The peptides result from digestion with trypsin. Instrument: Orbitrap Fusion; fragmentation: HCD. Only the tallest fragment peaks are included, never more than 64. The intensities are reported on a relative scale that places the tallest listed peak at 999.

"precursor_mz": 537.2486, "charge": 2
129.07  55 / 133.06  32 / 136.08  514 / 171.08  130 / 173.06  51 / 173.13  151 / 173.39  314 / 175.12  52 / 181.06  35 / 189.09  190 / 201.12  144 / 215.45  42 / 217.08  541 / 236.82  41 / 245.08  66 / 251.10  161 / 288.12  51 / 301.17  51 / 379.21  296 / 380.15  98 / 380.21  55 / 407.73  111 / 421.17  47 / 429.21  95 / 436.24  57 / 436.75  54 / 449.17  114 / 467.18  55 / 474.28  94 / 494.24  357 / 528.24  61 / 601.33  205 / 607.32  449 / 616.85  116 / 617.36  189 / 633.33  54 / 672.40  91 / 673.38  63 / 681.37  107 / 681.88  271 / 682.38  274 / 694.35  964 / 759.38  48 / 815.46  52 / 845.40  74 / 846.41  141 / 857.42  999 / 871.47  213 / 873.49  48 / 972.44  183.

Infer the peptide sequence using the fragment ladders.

From precursor m/z 537.2486 and charge 2+, the neutral mass comes to 1072.483 Da.

y ions: C-terminus first, starting mass water plus a proton (19.018):
y1 175.12: +156.10 = R
y3 379.21: +204.09 = maybe F + G; order not shown
y4 494.24: +115.03 = D
y5 607.32: +113.08 = L/I
y6 694.35: +87.03 = S
y7 857.42: +163.07 = Y
y8 972.44: +115.02 = D
Step from the last y ion to MH+: 101.05 = T

Here is the b series, read from the N-terminus and starting from a proton (1.007):
b2 217.08: +216.07 = maybe D + T, or E + S; order not shown
b3 380.15: +163.07 = Y
b4 467.18: +87.03 = S

So far the sequence reads TDYSLD[204.09]R, with masses in place of the unread parts. Each L may be isoleucine.

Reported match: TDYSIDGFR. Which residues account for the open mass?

204.09: GF, 204.090 by calculation
Calculated mass 1072.483 Da; observed 1072.483 Da.

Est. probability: 99%
Fragment assignments: 136.08 (Imm-Y); 173.06 (int DG); 173.13 (int SI-CO); 175.12 (y1); 189.09 (a2); 201.12 (int SI); 217.08 (b2); 251.10 (int YS); 379.21 (y3); 380.15 (b3); 429.21 (y7 2+); 449.17 (b4-H2O); 467.18 (b4); 494.24 (y4); 607.32 (y5); 694.35 (y6); 857.42 (y7); 972.44 (y8)